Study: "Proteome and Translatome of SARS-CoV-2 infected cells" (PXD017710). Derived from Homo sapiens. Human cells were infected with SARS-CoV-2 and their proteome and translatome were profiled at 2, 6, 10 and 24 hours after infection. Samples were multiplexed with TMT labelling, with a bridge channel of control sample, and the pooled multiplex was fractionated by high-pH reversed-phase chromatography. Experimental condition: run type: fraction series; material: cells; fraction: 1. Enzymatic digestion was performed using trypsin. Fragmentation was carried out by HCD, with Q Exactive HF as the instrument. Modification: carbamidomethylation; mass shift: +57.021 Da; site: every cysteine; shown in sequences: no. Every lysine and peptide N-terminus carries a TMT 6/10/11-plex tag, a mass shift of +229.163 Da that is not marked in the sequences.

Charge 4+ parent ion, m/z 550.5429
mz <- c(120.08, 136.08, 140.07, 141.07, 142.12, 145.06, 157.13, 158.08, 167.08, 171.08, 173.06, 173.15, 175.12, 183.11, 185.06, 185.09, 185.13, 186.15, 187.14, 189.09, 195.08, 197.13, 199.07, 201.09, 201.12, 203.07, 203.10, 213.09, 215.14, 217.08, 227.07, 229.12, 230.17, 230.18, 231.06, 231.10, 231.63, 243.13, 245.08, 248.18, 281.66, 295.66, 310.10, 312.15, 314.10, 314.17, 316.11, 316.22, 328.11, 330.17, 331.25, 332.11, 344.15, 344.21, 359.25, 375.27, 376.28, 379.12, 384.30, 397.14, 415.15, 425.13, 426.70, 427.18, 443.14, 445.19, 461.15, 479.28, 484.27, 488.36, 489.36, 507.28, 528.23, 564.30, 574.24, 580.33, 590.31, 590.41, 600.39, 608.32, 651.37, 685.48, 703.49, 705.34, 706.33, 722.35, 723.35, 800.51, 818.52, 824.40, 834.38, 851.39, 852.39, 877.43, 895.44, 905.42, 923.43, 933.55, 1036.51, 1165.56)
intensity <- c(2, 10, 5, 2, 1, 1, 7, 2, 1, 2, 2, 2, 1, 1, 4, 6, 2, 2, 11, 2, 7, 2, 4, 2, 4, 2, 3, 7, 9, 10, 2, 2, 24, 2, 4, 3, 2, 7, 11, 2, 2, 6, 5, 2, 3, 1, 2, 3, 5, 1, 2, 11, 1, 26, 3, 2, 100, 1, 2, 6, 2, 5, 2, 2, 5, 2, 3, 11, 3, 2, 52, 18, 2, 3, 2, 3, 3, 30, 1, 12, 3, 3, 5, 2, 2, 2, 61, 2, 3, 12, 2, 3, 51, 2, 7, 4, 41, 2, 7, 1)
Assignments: 136.08 is immonium Y | 157.13 is internal AI-CO | 185.13 is internal AI | 187.14 is internal LT-CO | 189.09 is internal TD-CO | 197.13 is internal LT-H2O | 199.07 is internal TD-H2O | 201.09 is internal EA | 201.12 is internal DL-CO | 203.07 is internal DD-CO | 203.10 is internal ET-CO | 213.09 is internal ET-H2O | 215.14 is internal LT | 217.08 is internal TD | 227.07 is internal DE-H2O | 229.12 is internal DL | 230.17 is whole tag | 231.06 is internal DD | 231.10 is internal ET | 243.13 is internal IE | 245.08 is internal DE | 312.15 is internal DLT-H2O | 314.10 is internal TDD-H2O | 314.17 is internal EAI | 316.11 is internal DEA | 316.22 is a1 | 330.17 is internal DLT | 332.11 is internal TDD | 344.15 is internal DDL | 344.21 is b1 | 359.25 is y1-NH3 | 376.28 is y1 | 445.19 is internal TDDL | 461.15 is internal ETDD | 479.28 is a2 | 489.36 is y2 | 507.28 is b2 | 580.33 is a3 | 590.31 is b3-H2O | 590.41 is y3 | 608.32 is b3 | 685.48 is y4-H2O | 703.49 is y4 | 705.34 is b4-H2O | 706.33 is b4-NH3 | 723.35 is b4 | 800.51 is y5-H2O | 818.52 is y5 | 824.40 is a5 | 834.38 is b5-H2O | 852.39 is b5 | 895.44 is a6 | 905.42 is b6-H2O | 923.43 is b6 | 933.55 is y6 | 1036.51 is b7 | 1165.56 is b8
Sequence: NYTDEAIETDDLTIK
ID confidence: 99%
Chemical formula: C90[13C]8H157N19[15N]2O35
Backbone bonds with an ion: 14 of 14
Taxon: Homo sapiens